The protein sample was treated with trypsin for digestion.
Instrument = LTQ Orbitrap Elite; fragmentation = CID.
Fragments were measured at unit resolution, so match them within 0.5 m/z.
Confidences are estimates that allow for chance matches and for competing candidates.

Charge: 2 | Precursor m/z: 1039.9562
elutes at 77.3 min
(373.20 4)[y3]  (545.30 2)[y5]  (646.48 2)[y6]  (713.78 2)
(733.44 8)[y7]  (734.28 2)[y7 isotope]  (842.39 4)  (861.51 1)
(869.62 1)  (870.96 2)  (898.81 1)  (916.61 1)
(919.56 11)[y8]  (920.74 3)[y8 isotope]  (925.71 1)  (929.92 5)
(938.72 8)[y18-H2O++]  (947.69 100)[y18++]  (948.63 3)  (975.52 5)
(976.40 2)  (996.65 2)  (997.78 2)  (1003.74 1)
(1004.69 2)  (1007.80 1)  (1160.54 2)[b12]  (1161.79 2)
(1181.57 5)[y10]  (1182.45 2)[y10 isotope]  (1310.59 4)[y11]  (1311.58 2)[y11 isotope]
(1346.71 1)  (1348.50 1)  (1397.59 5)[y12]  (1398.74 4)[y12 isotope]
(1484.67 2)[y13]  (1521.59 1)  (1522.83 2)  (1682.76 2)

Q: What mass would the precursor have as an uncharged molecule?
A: A neutral mass of 2077.898 Da follows from (m/z − 1.00728) × 2.

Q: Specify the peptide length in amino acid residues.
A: 20 amino acid residues.

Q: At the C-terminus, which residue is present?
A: It is arginine (R).

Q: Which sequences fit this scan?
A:
1. ANPGGPTSSEFDWSTGDTPR: secure, 99%

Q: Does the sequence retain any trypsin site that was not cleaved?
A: None were missed.

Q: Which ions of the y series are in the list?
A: y3, y5, y6, y7, y8, y10, y11, y12, y13 and y18.

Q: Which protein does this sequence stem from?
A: MBD domain-containing protein (LOC123110207, A0A3B6LFQ3, Triticum aestivum), residues 59 to 78; the same sequence is also encoded elsewhere (other genes: 5).

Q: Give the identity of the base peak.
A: Peak at m/z 947.69, assigned y18++: the last 18 residues (PGGPTSSEFDWSTGDTPR), charge 2+.